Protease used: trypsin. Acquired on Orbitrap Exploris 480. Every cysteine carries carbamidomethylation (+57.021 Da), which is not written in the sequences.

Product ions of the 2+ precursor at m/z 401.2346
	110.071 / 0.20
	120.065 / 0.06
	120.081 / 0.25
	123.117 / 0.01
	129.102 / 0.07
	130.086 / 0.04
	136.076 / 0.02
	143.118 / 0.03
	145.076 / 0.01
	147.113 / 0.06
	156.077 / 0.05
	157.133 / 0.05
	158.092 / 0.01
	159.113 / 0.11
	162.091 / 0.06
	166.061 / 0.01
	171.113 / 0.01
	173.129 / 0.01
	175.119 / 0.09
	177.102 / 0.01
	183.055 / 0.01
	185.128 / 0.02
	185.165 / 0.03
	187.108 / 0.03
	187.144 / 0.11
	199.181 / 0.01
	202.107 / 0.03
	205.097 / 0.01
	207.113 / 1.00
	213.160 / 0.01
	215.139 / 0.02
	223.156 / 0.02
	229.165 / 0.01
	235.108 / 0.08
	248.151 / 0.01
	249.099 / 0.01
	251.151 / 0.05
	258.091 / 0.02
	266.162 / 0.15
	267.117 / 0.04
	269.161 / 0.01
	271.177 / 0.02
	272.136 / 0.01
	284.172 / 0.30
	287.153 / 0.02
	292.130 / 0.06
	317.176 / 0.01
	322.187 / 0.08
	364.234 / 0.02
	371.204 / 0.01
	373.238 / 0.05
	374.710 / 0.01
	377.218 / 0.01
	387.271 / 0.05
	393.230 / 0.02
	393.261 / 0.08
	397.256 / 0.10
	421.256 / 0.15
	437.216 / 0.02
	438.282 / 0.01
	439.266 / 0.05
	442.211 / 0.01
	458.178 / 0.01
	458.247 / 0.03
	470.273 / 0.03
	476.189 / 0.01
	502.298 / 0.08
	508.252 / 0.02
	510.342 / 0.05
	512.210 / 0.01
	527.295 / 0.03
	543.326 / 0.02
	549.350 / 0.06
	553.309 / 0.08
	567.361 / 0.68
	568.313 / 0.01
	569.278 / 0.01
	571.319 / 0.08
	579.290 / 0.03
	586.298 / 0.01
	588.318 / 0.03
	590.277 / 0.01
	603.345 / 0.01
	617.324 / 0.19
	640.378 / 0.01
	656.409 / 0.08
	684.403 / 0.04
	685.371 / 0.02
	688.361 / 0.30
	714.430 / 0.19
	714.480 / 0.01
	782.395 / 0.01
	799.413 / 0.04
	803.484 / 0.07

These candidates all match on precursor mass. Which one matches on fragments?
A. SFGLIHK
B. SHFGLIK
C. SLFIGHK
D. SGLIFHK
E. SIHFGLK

A: SFGLIHK. Number of matched b and y ions: 8 for A, 2 for B, 3 for C, 3 for D and 2 for E.

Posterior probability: 99%
Fragment ions:
- 110.071: imm H
- 120.081: imm F
- 129.102: y1-H2O
- 130.086: y1-NH3
- 143.118: internal-GL-CO
- 147.113: y1
- 171.113: internal-GL
- 177.102: internal-FG-CO
- 205.097: internal-FG
- 207.113: a2
- 223.156: internal-IH-CO
- 235.108: b2
- 251.151: internal-IH
- 266.162: y2-H2O
- 284.172: y2
- 292.130: b3
- 364.234: internal-LIH
- 397.256: y3
- 421.256: internal-GLIH
- 510.342: y4
- 567.361: y5
- 714.430: y6